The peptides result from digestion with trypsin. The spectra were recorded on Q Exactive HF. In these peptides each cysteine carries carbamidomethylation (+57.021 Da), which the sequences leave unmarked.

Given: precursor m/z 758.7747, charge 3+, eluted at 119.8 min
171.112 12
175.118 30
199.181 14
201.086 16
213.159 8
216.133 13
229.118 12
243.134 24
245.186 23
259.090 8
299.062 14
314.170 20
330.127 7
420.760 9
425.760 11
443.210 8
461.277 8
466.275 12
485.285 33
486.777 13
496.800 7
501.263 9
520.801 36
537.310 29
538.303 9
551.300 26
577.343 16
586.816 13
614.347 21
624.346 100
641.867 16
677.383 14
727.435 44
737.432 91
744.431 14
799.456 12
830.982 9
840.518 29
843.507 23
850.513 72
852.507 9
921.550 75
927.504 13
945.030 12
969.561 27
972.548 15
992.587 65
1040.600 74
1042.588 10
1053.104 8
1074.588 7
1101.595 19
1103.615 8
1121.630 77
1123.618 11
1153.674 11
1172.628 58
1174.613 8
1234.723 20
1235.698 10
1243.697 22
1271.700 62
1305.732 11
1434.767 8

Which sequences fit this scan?
GISKDIIIEAIEAALISAYKR, high

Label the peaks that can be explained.
y(1) = 175.118, y(3) = 466.275, y(4) = 537.310, y(5) = 624.346, y(6) = 737.432, y(7) = 850.513, y(7) 2+ = 425.760, y(8) = 921.550, y(8) 2+ = 461.277, y(9) = 992.587, y(9) 2+ = 496.800, y(10) = 1121.630, y(11) = 1234.723, y(12) = 1305.732, y(13) = 1434.767, y(15) 2+ = 830.982, y(17) 2+ = 945.030, b(2) = 171.112, b(5) = 501.263, b(6) = 614.347, b(7) = 727.435, b(8) = 840.518, b(8) 2+ = 420.760, b(9) = 969.561, b(9) 2+ = 485.285, b(10) = 1040.600, b(10) 2+ = 520.801, b(11) = 1153.674, b(11) 2+ = 577.343, b(12) 2+ = 641.867, b(13) 2+ = 677.383, y(10)-H2O = 1103.615, EA internal = 201.086, SK internal = 216.133, DI internal = 229.118, IE internal = 243.134, IEA internal = 314.170, EAIE internal = 443.210
Likely co-fragmented peptide: FRLVEVVEEAVII (2+), giving y(2) = 245.186, b(7) = 843.507, b(8) = 972.548, b(9) = 1101.595, b(10) = 1172.628, b(11) = 1271.700